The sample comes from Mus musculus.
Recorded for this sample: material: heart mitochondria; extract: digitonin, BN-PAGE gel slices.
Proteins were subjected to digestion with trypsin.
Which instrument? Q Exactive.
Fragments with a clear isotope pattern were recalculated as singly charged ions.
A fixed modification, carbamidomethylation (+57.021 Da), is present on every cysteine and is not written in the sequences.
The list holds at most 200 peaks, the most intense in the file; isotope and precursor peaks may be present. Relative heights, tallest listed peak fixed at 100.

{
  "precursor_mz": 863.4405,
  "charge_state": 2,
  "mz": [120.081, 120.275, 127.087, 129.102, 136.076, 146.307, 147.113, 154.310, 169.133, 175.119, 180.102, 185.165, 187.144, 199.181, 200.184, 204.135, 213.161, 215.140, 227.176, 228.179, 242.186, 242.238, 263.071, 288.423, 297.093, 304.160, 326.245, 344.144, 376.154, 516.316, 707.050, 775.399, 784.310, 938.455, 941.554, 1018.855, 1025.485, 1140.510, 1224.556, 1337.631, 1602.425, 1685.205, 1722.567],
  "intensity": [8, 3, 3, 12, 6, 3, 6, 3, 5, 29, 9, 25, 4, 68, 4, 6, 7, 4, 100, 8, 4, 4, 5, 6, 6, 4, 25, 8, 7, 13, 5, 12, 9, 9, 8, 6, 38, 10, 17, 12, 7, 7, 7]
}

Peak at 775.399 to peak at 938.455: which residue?
gap=163.056; residue=tyrosine (Y); residue mass=163.063

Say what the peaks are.
136.076	Imm-Y
175.119	y1
185.165	IV-CO internal
199.181	a2
200.184	a2 isotope
213.161	IV internal
227.176	b2
228.179	b2 isotope
263.071	M[Oxidation]D internal
304.160	y2
326.245	b3
376.154	IM[Oxidation]D internal
516.316	y4
775.399	y7
938.455	y8
1025.485	y9
1140.510	y10

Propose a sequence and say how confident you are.
IIVIM[Oxidation]DSYGSDLVER [almost certain, 99%]

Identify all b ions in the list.
b2 and b3.

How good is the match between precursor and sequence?
From the calculated m/z, 863.4400, an error of +0.6 ppm follows.

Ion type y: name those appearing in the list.
y1, y2, y4, y7, y8, y9 and y10.

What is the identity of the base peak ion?
m/z: 227.176 | Ion: b2 | Description: the first 2 residues (II), charge 1+